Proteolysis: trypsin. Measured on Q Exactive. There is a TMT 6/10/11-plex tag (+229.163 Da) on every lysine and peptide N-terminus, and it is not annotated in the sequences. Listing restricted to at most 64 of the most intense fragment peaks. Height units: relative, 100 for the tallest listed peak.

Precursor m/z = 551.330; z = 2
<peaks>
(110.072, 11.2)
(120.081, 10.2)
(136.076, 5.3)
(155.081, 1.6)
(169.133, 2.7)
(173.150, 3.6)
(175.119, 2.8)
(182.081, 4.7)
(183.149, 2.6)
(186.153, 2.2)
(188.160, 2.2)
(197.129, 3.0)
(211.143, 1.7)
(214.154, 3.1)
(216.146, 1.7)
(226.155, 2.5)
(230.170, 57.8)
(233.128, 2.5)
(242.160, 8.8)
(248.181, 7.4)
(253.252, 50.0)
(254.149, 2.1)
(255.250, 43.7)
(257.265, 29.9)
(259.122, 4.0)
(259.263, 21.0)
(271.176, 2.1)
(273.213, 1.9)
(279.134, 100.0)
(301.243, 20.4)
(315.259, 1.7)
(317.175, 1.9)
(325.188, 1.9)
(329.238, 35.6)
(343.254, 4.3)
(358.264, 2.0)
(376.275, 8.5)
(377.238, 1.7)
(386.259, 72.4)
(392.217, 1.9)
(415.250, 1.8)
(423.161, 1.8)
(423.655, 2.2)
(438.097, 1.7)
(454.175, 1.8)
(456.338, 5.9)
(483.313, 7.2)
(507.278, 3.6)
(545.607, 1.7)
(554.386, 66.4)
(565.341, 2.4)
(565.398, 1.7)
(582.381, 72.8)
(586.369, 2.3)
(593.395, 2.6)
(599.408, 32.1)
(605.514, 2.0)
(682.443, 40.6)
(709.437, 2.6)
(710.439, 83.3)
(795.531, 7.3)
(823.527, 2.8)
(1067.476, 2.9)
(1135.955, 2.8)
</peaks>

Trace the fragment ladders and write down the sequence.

Neutral precursor mass: 1100.645 Da, from m/z 551.330 at charge 2+.

y series, C-terminal end first, starting from the mass of water plus a proton (19.018):
y1 182.081: +163.063 = Y
y2 279.134: +97.053 = P
y3 392.217: +113.083 = L/I
The whole peptide (MH+) lies 709.44 above the last y ion, matching a gap (residues unknown)

b ladder from the N-terminus, baseline proton = 1.007:
b1 329.238: +328.231 = V with the terminal +229.16
b2 386.259: +57.021 = G
b3 483.313: +97.054 = P
b4 582.381: +99.068 = V
b5 710.439: +128.058 = Q
b6 823.527: +113.088 = L/I
Last b -> MH+ - H2O (whole peptide): 260.12 = a mass that would fit L/I + M(+15.99), or P + Y

The spectrum matches VGPVQLPY, whose calculated mass is 1100.643 Da. The mass differences alone cannot distinguish L from I.

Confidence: 99%
Matched peaks: 182.08 [y1] | 279.13 [y2] | 392.22 [y3] | 329.24 [b1] | 386.26 [b2] | 483.31 [b3] | 582.38 [b4] | 710.44 [b5] | 823.53 [b6] | 301.24 [a1] | 358.26 [a2] | 554.39 [a4] | 682.44 [a5] | 795.53 [a6] | 155.08 [internal-GP] | 169.13 [internal-PV-CO] | 183.15 [internal-LP-CO] | 197.13 [internal-PV] | 211.14 [internal-LP] | 254.15 [internal-GPV] | 325.19 [internal-PVQ] | 136.08 [imm. Y] | 230.17 [whole tag]